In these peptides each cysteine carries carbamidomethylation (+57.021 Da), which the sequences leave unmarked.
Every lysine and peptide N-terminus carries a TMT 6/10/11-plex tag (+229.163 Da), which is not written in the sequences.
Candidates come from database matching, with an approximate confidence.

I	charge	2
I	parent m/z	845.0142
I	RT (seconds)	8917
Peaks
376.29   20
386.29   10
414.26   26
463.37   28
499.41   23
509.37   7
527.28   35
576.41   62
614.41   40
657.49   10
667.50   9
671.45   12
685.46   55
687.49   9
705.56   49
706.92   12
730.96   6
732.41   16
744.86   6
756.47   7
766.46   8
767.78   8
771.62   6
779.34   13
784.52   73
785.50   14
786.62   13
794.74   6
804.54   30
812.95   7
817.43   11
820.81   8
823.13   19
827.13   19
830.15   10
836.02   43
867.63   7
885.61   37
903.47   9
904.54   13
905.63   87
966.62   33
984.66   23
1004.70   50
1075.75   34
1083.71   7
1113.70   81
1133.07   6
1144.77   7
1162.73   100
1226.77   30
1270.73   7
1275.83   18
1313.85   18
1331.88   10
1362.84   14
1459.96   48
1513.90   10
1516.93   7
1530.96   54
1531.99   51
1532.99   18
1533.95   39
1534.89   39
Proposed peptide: PSISAVTVELSK
Assignment confidence: 99%
Competing matches: nothing close
Mass error: +0.7 ppm
Matched intensity: 69%
Cleavages seen: 11 of 11
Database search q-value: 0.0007
Peak annotations: {"y1": 376.29, "a2": 386.29, "b2": 414.26, "y2": 463.37, "a3": 499.41, "b3-H2O": 509.37, "b3": 527.28, "y3": 576.41, "b4": 614.41, "a5": 657.49, "b5-H2O": 667.50, "b5": 685.46, "y4-H2O": 687.49, "y4": 705.56, "a6": 756.47, "b6-H2O": 766.46, "b6": 784.52, "b6 iso1": 785.50, "y5": 804.54, "parent-H2O++": 836.02, "b7-H2O": 867.63, "b7": 885.61, "y6": 905.63, "b8-H2O": 966.62, "b8": 984.66, "y7": 1004.70, "y8": 1075.75, "b9": 1113.70, "y9-H2O": 1144.77, "y9": 1162.73, "b10": 1226.77, "y10": 1275.83, "b11": 1313.85, "y11": 1362.84}

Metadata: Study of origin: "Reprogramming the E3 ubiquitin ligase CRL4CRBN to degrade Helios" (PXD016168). Sample organism: Homo sapiens. Conditions of this sample: run type: fraction series; strain: Jurkat; material: cells; health: T-cell acute lymphoblastic leukemia cell line; time: 4 hours; tmt channels: vehicle (DMSO) x3, ALV1 1 µM, ALV2 1 µM; fraction: 14. Proteolysis: trypsin. The measurements used Orbitrap Fusion Lumos as the mass spectrometer and CID for fragmentation. Fragment m/z values are accurate only to about 0.5.